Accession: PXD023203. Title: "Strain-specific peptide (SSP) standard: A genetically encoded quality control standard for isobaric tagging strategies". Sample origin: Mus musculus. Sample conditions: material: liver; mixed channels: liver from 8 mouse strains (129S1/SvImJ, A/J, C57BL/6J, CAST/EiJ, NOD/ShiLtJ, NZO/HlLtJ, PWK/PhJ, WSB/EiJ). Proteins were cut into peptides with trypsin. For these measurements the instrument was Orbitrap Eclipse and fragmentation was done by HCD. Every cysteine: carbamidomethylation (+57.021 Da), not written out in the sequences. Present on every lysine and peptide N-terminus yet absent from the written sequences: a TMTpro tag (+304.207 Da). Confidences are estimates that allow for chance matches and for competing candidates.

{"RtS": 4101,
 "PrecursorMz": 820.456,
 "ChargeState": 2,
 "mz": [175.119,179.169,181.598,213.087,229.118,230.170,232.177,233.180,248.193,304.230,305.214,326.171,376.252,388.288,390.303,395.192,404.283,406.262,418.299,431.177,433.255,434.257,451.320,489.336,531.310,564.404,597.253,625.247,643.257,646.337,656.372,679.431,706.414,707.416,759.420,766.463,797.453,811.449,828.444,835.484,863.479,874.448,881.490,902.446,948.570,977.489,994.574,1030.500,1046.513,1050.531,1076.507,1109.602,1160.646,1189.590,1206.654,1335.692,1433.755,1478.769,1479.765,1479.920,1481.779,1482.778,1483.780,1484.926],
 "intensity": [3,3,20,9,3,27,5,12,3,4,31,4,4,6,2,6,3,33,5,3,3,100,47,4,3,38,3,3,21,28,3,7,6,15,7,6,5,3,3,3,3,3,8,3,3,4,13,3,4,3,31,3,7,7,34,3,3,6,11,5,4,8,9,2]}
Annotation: 451.320 = y(1), 564.404 = y(2), 679.431 = y(3), 766.463 = y(4), 881.490 = y(5), 994.574 = y(6), 1109.602 = y(7), 1206.654 = y(8), 434.257 = b(1), 531.310 = b(2), 646.337 = b(3), 759.420 = b(4), 874.448 = b(5), 1076.507 = b(7), 1189.590 = b(8), 863.479 = y(5)-H2O, 406.262 = a(1), 811.449 = parent-H2O^2, 213.087 = int. PD, 229.118 = int. DL, 326.171 = int. PDL, 431.177 = int. DLS[Formyl]S, 643.257 = int. PDLS[Formyl]SD, 305.214 = cleaved tag
Suggested sequence: EPDLS[Formyl]SDIK (confidence 0.90)
Theoretical neutral mass: 1638.8962 Da | Bonds covered: 8 of 8 | Measured neutral mass: 1638.897 Da | Residues the ladder does not order: none